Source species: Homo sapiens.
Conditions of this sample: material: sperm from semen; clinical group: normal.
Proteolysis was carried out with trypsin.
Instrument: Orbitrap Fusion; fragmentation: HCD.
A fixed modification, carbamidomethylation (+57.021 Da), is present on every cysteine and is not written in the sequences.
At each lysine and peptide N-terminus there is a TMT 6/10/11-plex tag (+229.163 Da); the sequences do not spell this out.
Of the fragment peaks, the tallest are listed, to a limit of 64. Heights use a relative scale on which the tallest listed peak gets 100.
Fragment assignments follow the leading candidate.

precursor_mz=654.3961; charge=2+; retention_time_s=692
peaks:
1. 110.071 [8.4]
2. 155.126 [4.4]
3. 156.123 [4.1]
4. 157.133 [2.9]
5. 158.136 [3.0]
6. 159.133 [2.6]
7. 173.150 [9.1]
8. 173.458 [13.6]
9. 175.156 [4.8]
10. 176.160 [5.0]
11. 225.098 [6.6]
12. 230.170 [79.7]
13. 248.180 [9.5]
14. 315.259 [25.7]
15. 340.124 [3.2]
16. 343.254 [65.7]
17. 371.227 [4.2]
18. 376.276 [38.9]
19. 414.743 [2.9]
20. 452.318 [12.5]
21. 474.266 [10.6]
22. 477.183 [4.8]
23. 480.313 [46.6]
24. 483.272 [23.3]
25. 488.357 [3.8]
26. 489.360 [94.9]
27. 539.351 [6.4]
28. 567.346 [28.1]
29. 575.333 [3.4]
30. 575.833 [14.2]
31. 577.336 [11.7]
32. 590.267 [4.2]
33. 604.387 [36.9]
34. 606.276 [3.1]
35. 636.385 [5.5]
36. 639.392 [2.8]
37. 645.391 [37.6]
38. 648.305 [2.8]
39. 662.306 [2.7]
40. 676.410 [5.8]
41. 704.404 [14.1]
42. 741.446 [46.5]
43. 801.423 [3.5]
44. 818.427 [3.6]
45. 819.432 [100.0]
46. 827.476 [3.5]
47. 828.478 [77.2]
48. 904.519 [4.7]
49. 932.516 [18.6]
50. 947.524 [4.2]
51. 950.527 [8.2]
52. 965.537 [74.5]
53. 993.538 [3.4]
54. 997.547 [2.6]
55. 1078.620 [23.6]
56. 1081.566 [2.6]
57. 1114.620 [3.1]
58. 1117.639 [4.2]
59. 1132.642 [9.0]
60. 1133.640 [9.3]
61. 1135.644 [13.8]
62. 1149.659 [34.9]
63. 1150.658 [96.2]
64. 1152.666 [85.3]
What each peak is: 376.276: y1; 489.360: y2; 604.387: y3; 741.446: y4; 371.227: y4(2+); 828.478: y5; 414.743: y5(2+); 965.537: y6; 483.272: y6(2+); 343.254: b1; 480.313: b2; 567.346: b3; 704.404: b4; 819.432: b5; 932.516: b6; 947.524: y6-18; 474.266: y6-18(2+); 801.423: b5-18; 315.259: a1; 452.318: a2; 539.351: a3; 676.410: a4; 904.519: a6; 645.391: precursor-18(2+); 225.098: int HS; 340.124: int SHD; 477.183: int HSHD; 110.071: Imm-H; 230.170: whole tag
Candidates, best first:
1) LHSHDIK: 0.99
Monoisotopic mass: 1306.7763 Da
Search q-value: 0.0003
Source protein: Stromal cell-derived factor 2-like protein 1 (SDF2L1, Q9HCN8)
Position in protein: 53-59
Residues the ladder does not order: none